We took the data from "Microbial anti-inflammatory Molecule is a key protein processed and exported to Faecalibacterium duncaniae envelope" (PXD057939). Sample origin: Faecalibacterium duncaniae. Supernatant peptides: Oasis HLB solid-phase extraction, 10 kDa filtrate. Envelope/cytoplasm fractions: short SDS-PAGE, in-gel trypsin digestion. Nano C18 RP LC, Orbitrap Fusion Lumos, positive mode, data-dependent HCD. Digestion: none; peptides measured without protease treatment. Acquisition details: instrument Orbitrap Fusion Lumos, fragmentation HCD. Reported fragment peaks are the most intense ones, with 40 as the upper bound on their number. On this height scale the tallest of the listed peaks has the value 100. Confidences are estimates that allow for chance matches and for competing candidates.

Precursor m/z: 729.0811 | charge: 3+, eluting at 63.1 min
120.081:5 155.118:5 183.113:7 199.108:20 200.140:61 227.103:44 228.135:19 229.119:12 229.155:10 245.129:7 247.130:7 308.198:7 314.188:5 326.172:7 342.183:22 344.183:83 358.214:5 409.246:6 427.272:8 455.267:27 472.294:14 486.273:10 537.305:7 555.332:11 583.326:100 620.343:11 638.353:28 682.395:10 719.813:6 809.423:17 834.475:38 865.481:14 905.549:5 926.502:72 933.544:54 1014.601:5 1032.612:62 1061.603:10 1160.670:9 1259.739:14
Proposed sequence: NIPPLTQTPVVVPPFLQPEV
Confidence in the match: 0.90
Next best: none in contention
Modified residues: none | Precursor mass error: +0.9 ppm | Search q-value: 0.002 | Protein: Beta-casein (CSN2, P02666) | Residues: 88-107
Fragment assignments:
immonium F: 120.081
a(2)+: 200.140
b(2)+: 228.135
y(2)-H2O+: 229.119
y(2)+: 247.130
int. IPP: 308.198
y(3)-H2O+: 326.172
int. PPF: 342.183
y(3)+: 344.183
int. PFL: 358.214
int. PPLT: 409.246
int. PPFL: 455.267
int. PFLQ: 486.273
int. PPLTQ: 537.305
int. PPFLQ: 583.326
int. PPLTQT: 638.353
b(8)+: 865.481
y(8)+: 926.502
b(10)+: 1061.603
b(11)+: 1160.670
b(12)+: 1259.739